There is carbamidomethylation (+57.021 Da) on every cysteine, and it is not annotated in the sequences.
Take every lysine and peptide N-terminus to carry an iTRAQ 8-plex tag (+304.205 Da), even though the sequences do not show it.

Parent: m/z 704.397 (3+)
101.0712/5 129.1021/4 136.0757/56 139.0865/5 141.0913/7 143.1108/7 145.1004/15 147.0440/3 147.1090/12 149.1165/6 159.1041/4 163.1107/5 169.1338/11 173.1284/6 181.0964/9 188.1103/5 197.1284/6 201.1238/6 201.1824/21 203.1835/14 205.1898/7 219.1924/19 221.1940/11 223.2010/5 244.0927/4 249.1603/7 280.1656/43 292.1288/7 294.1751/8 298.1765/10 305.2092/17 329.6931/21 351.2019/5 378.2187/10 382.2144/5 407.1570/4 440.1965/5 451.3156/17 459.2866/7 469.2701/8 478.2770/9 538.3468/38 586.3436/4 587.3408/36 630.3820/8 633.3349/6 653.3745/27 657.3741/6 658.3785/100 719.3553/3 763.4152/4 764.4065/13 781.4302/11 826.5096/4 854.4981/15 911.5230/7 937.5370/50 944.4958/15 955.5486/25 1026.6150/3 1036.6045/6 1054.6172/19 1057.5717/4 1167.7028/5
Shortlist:
1. PGQAPVTVIYQDSK (confidence 99%)
Modifications: only the fixed ones
Calculated mass: 2110.1884 Da
Share of listed intensity explained: 70%
Bonds covered: 11 of 13
Residues whose order the peaks leave open: P1-G2, P5-V6
Assigned peaks:
101.0712  imm(Q)
136.0757  imm(Y)
169.1338  int. PV-CO
173.1284  int. VT-CO
197.1284  int. PV
201.1238  int. VT
244.0927  int. QD
280.1656  int. PVT-H2O
292.1288  int. YQ
298.1765  int. PVT
305.2092  whole tag
382.2144  y4-H2O 2+
407.1570  int. YQD
451.3156  y1
459.2866  b2
538.3468  y2
587.3408  b3
630.3820  a4
653.3745  y3
658.3785  b4
763.4152  y4-H2O
764.4065  y4-NH3
781.4302  y4
826.5096  a6
854.4981  b6
937.5370  b7-H2O
944.4958  y5
955.5486  b7
1026.6150  a8
1036.6045  b8-H2O
1054.6172  b8
1057.5717  y6
1167.7028  b9

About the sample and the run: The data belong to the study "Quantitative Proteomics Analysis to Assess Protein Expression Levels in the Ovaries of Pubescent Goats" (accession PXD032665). The sample analysed here came from Capra hircus. Conditions of this sample: strain: Anhui white goat; material: ovary; itraq mix: prepubertal and pubertal ovaries. Protease: trypsin. Which instrument? Q Exactive HF.